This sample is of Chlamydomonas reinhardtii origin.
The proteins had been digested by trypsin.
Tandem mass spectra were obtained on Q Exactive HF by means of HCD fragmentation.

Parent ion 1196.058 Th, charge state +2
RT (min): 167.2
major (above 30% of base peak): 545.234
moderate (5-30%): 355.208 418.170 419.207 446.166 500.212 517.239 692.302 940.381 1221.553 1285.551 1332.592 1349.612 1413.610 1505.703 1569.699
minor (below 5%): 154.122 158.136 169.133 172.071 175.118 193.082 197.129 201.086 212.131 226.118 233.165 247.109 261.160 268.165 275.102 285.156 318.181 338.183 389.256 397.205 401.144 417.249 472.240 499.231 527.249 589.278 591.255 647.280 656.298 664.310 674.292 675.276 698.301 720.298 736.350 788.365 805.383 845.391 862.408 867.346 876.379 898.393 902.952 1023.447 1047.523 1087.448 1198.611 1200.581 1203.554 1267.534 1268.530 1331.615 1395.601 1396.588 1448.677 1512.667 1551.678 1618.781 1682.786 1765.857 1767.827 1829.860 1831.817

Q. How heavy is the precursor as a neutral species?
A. The neutral mass is 2390.101 Da, from (m/z − 1.00728) × 2.

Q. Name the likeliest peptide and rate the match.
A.
1) QYGNVFIGVQPTFGYEGDPM(+15.99)R (prob. 0.99)

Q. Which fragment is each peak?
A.
175.12 → y1
419.21 → y3
591.26 → y5
720.30 → y6
940.38 → y8
1087.45 → y9
1285.55 → y11
1413.61 → y12
1512.67 → y13
1569.70 → y14
1682.79 → y15
1829.86 → y16
355.21 → y3-CH4SO
656.30 → y6-CH4SO
876.38 → y8-CH4SO
1023.45 → y9-CH4SO
1221.55 → y11-CH4SO
1267.53 → y11-H2O
1268.53 → y11-NH3
1349.61 → y12-CH4SO
1395.60 → y12-H2O
1396.59 → y12-NH3
698.30 → y12-H2O++
1448.68 → y13-CH4SO
1505.70 → y14-CH4SO
1551.68 → y14-H2O
1618.78 → y15-CH4SO
1765.86 → y16-CH4SO
275.10 → b2-NH3
446.17 → b4-NH3
545.23 → b5-NH3
692.30 → b6-NH3
805.38 → b7-NH3
862.41 → b8-NH3
172.07 → GN internal
226.12 → QP internal
233.17 → FI-CO internal
261.16 → FI internal
285.16 → GVQ internal
318.18 → FIG internal
417.25 → VFIG internal

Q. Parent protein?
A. magnesium chelatase (CHLRE_07g325500v5, A8I7P5), residues 628 to 648; it is shared, with other genes numbering 1.